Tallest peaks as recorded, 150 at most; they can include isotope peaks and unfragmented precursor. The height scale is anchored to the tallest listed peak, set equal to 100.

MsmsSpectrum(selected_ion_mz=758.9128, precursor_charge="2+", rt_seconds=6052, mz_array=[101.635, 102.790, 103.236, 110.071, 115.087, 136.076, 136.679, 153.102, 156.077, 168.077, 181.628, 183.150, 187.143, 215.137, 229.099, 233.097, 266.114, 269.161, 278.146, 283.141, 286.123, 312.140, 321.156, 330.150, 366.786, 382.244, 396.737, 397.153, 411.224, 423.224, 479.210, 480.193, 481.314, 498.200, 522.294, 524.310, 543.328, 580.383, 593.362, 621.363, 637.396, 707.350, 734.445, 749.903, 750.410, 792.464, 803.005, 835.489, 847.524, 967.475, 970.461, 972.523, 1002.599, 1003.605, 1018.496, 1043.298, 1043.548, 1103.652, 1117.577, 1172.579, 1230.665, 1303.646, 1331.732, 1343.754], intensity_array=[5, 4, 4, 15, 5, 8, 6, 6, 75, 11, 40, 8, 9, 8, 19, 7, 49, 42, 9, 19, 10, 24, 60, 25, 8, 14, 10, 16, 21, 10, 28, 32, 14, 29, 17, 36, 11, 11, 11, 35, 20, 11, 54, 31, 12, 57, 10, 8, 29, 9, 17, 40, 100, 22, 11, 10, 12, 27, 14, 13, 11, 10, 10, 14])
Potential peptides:
1. QGPMTPLPDVVIIH: very strong
PTMs: none
Formula: C69H113N17O19S
Share of listed intensity explained: 65%
Backbone bonds with an ion: 10 of 13
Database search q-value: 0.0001
Neutral mass: 1515.811 Da
What each peak is: immonium H 110.071; y1+ 156.077; b2-H2O+ 168.077; internal-PM 229.099; internal-MT 233.097; b3-NH3+ 266.114; y2+ 269.161; b3+ 283.141; internal-GPM 286.123; internal-PMT-H2O 312.140; internal-PMT 330.150; y3+ 382.244; y7++ 396.737; b4-NH3+ 397.153; internal-PDVV 411.224; internal-PLPD 423.224; y4+ 481.314; b5-NH3+ 498.200; internal-PLPDV 522.294; internal-PDVVI 524.310; y10-H2O++ 543.328; y5+ 580.383; internal-PLPDVV 621.363; internal-PDVVII 637.396; b7-H2O+ 707.350; parent-H2O++ 749.903; parent-H2O++ M+1 750.410; y7+ 792.464; y9+ 1002.599; y9+ M+1 1003.605; b10-H2O+ 1018.496; y10+ 1103.652; b11-H2O+ 1117.577; b12-H2O+ 1230.665; y12+ 1331.732; b13-H2O+ 1343.754

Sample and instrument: Taxonomy: Arabidopsis thaliana. The enzyme used for digestion was trypsin. Fragmentation: HCD; instrument: Orbitrap Fusion.